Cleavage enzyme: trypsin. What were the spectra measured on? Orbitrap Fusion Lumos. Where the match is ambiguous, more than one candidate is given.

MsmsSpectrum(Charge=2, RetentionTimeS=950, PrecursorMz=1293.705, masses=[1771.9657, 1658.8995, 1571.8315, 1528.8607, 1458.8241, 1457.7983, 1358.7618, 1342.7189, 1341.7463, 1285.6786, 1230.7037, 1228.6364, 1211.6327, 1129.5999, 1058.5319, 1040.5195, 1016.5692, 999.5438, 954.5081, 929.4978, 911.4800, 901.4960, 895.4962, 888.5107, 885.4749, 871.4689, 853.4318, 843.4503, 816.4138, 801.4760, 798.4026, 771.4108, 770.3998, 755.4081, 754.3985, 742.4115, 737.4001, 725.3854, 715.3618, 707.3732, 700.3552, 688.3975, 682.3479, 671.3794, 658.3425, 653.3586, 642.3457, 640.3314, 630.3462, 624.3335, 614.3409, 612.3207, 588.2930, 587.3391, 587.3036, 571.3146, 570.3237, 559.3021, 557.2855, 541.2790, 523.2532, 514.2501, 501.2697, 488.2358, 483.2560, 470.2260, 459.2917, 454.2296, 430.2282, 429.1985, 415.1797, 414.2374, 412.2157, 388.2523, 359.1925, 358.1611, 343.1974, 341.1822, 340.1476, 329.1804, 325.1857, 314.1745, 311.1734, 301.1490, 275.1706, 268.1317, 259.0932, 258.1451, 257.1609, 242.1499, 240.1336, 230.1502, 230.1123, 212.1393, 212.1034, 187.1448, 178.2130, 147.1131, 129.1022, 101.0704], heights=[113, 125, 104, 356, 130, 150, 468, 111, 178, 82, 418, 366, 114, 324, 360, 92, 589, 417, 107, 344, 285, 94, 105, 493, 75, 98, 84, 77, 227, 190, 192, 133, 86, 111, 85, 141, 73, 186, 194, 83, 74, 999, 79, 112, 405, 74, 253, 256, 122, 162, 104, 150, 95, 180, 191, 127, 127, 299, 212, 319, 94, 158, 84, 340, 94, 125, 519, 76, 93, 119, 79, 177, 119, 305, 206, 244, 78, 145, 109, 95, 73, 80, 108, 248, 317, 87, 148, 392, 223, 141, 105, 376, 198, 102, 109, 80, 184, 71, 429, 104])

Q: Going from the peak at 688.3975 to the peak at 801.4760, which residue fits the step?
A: It works out to 113.0785, which fits leucine or isoleucine (L/I) (residue mass 113.0841).

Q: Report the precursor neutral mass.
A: The calculation (m/z − 1.00728) × 2 returns 2585.395 Da.

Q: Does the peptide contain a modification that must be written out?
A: No modification to report.

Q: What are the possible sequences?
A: TKEEVAGTLEAVQTIQSITQALQK, probability 0.99

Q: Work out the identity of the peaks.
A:
- y6+, 688.3975
- y9+, 1016.5692
- y4+, 459.2917
- y8+, 888.5107
- y12+, 1358.7618
- y1-H2O+, 129.1022
- y11+, 1230.7037
- y9-NH3+, 999.5438
- b6+, 658.3425
- y2-NH3+, 258.1451
- b2+, 230.1502
- b12+, 1228.6364
- b10+, 1058.5319
- y14+, 1528.8607
- b9+, 929.4978
- b4+, 488.2358
- y2+, 275.1706
- y3+, 388.2523
- b9-H2O+, 911.4800
- b6-H2O+, 640.3314
- internal TQA, 301.1490
- internal EEV, 358.1611
- b8+, 816.4138
- y2-H2O+, 257.1609
- b3+, 359.1925
- internal QT, 230.1123
- b7+, 715.3618
- b8-H2O+, 798.4026
- b5+, 587.3036
- y7+, 801.4760
- y12-NH3+, 1341.7463
- internal ITQA, 414.2374
- internal EE, 259.0932
- b3-H2O+, 341.1822
- internal IQ, 242.1499
- y5-NH3+, 570.3237
- b4-H2O+, 470.2260
- a6+, 630.3462
- internal EEVA, 429.1985
- b12-NH3+, 1211.6327
- y6-NH3+, 671.3794
- internal EEV-H2O, 340.1476
- internal QT-H2O, 212.1034
- internal VQT-H2O, 311.1734
- immonium Q, 101.0704
- b2-H2O+, 212.1393
- internal VQT, 329.1804
- a9+, 901.4960
- internal TIQS, 430.2282
- b10-H2O+, 1040.5195
- internal QTI, 343.1974
- internal QTI-H2O, 325.1857
- y1+, 147.1131